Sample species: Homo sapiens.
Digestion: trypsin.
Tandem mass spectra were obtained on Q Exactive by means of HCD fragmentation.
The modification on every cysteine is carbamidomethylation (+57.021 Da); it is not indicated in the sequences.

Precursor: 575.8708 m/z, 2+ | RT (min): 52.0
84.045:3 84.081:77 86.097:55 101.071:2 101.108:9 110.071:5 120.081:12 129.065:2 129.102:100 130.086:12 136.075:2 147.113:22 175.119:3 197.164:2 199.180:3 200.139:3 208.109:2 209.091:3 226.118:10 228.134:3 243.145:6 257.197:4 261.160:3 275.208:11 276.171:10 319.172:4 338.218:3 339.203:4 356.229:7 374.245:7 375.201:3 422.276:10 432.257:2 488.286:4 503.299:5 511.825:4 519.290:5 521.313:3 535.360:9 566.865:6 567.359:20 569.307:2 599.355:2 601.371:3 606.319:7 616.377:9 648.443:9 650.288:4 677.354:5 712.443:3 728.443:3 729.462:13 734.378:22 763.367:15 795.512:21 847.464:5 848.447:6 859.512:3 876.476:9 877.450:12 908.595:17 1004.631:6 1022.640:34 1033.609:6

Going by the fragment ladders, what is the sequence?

The precursor ion (m/z 575.8708, charge 2+) has a neutral mass of 1149.727 Da.

With water plus a proton (19.018) as the starting point, the y ladder from the C-terminus reads:
y1 147.113: +128.095 = K
y2 275.208: +128.095 = K
y3 422.276: +147.068 = F
y4 535.360: +113.084 = L/I
y5 648.443: +113.083 = L/I
y6 795.512: +147.069 = F
y7 908.595: +113.083 = L/I
y8 1022.640: +114.045 = N
From the last y ion up to MH+: 128.09 = K

For the b series, read from the N-terminus and start from a proton (1.007):
b2 243.145: +242.138 = maybe E + L/I, or K + N; order not shown
b3 356.229: +113.084 = L/I
b4 503.299: +147.070 = F
b5 616.377: +113.078 = L/I
b6 729.462: +113.085 = L/I
b8 1004.631: +275.169 = maybe F + K; order not shown
MH+ - H2O - last b ion: 128.09 = K

The peptide KNIFLLFKK is the match, with a theoretical mass of 1149.727 Da. The ladders do not distinguish L from I.

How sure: 99%
Labelled peaks:
129.102 y1-18
84.081 imm. K-17
86.097 imm. L/I
1022.640 y8
147.113 y1
795.512 y6
567.359 parent-17^2
908.595 y7
729.462 b6
120.081 imm. F
130.086 y1-17
275.208 y2
226.118 b2-17
422.276 y3
276.171 int FK
101.108 a1
535.360 y4
616.377 b5
648.443 y5
356.229 b3
374.245 int IFL
566.865 parent-18^2
243.145 b2
1004.631 b8
503.299 b4
488.286 int NIFL
511.825 y8^2
339.203 b3-17
257.197 y2-18
228.134 int NI
261.160 int IF
375.201 int NIF
338.218 b3-18
521.313 int FLLF
712.443 b6-17
200.139 int NI-28
859.512 b7-17
599.355 b5-17
Apparently also in the isolation window: YRSDGALLLGASSLSGR (3+, m/z 574.98): y1 175.119, y3 319.172, y4 432.257, y5 519.290, y6 606.319, b6 650.288, y7 677.354, y8 734.378, y9 847.464